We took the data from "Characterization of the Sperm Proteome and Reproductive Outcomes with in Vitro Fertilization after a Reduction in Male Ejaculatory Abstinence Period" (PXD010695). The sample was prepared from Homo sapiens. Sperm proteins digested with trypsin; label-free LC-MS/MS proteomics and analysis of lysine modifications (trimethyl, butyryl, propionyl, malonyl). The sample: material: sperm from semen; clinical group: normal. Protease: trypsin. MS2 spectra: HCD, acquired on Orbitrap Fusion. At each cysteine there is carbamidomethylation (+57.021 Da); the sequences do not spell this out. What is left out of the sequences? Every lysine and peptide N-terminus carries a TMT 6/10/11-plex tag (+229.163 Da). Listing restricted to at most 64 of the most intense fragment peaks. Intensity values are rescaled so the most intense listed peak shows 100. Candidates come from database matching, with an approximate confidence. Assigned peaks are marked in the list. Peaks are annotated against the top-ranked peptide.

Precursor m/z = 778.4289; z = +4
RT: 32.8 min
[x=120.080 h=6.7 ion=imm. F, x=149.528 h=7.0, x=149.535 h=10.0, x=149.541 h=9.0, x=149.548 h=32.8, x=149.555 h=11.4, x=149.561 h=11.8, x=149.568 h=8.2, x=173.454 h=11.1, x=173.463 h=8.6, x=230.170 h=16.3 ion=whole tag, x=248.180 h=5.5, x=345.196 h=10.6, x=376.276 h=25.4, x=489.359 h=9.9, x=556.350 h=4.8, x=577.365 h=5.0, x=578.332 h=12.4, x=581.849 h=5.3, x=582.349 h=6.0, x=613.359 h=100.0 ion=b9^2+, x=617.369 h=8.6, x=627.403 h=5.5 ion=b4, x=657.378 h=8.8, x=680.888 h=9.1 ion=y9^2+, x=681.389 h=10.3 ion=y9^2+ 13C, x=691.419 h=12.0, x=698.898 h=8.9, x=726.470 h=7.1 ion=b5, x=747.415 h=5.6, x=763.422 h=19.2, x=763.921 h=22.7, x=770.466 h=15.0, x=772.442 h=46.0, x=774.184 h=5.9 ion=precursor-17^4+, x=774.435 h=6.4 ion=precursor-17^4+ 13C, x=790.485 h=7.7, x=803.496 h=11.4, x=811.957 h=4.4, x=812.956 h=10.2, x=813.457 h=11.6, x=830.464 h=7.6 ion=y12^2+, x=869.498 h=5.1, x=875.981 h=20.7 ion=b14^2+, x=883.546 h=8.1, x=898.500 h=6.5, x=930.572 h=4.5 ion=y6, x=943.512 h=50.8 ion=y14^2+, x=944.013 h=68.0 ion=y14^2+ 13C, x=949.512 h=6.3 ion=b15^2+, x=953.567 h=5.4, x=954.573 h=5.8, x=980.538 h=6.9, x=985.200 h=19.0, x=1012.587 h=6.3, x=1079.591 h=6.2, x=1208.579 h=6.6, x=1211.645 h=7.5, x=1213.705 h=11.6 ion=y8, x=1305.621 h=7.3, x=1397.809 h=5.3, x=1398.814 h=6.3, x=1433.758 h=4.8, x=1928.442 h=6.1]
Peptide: NGLLVIRDDPEGLEFPWGPKPFR
Certainty: 0.90
Matched intensity: 40%
Precursor neutral mass: 3109.686 Da